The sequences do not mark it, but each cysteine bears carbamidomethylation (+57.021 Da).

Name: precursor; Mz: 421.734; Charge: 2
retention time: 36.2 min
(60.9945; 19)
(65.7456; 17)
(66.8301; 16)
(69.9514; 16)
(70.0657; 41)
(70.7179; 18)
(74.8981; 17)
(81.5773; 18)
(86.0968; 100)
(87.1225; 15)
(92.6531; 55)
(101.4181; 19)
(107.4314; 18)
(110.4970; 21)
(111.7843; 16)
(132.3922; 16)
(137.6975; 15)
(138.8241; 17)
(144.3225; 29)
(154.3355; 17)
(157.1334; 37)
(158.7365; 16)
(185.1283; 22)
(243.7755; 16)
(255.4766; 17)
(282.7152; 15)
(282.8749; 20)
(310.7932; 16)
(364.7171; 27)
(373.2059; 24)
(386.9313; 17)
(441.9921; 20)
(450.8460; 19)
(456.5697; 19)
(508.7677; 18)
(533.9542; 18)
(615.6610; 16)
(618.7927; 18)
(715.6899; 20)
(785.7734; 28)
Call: ALGLDPEK - 80%
Measured neutral mass: 841.453 Da
Assigned peaks: imm(P) = 70.07; imm(L/I) = 86.10; a2 = 157.13; b2 = 185.13; y3 = 373.21

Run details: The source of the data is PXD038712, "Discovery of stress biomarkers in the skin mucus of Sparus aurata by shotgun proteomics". Sample source (organism): Sparus aurata. Digestion of the proteins employed trypsin. Data were collected on Q Exactive.